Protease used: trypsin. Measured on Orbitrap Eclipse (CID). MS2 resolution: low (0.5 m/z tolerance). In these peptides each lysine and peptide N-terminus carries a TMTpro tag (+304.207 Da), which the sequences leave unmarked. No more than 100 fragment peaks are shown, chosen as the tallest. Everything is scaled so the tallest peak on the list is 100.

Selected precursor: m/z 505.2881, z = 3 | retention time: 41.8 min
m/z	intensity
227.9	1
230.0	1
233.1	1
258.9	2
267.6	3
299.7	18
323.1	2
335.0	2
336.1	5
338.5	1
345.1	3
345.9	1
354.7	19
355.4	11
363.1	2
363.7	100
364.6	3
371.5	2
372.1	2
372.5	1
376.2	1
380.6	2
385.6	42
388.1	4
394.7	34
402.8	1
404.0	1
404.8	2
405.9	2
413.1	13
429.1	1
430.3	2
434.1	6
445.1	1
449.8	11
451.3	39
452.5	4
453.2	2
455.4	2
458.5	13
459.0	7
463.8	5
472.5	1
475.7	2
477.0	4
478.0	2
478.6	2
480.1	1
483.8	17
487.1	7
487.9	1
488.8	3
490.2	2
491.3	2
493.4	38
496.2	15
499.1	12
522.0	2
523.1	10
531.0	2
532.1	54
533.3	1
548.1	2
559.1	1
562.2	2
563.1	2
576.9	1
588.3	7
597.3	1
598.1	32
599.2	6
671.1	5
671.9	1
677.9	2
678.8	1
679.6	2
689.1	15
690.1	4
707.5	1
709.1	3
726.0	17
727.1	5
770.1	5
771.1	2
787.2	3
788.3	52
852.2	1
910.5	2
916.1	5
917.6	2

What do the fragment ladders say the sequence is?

Precursor m/z 505.2881 at 3+ works out to 1512.842 Da neutral mass.

y series | from C-terminus | start H2O + H+ (19.018):
y1 451.3: +432.3 = K(+304.21)
y2 598.1: +146.8 = a gap consistent with F, or M(+15.99)
y3 726.0: +127.9 = Q
Step from the last y ion to MH+: 787.8 = an unread stretch

The b series is read from the N-terminus and starts from a proton (1.007):
b2 459.0: +458.0 = a gap that could be G + P, after taking off the terminal +304.21
b3 588.3: +129.3 = E
b4 689.1: +100.8 = T
b5 788.3: +99.2 = V
The whole peptide (MH+ - H2O) lies 707.5 above the last b ion, matching an unread stretch

Combined: <gap 458.0>ETVQ<gap 146.8>K. These steps give only the mass of each gap.

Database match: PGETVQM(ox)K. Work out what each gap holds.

458.0 Da is (tmtpro)-PG, whose residues add up to 458.281.
146.8 Da is M(ox), whose residues add up to 147.035.
Calculated mass 1512.847 Da; observed 1512.842 Da.

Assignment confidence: very strong, 99%
Ion assignments:
| m/z | ion |
|---|---|
| 299.7 | y2++ |
| 345.1 | b4++ |
| 363.7 | y3++ |
| 385.6 | b5-H2O++ |
| 394.7 | b5++ |
| 413.1 | y4++ |
| 434.1 | y1-NH3 |
| 449.8 | b6-H2O++ |
| 451.3 | y1 |
| 458.5 | b6++ |
| 459.0 | b2 |
| 463.8 | y5++ |
| 499.1 | precursor-H2O+++ |
| 523.1 | b7-H2O++ |
| 532.1 | b7++ |
| 588.3 | b3 |
| 598.1 | y2 |
| 599.2 | y2 isotope |
| 671.1 | b4-H2O |
| 671.9 | b4-H2O isotope |
| 689.1 | b4 |
| 690.1 | b4 isotope |
| 726.0 | y3 |
| 727.1 | y3 isotope |
| 788.3 | b5 |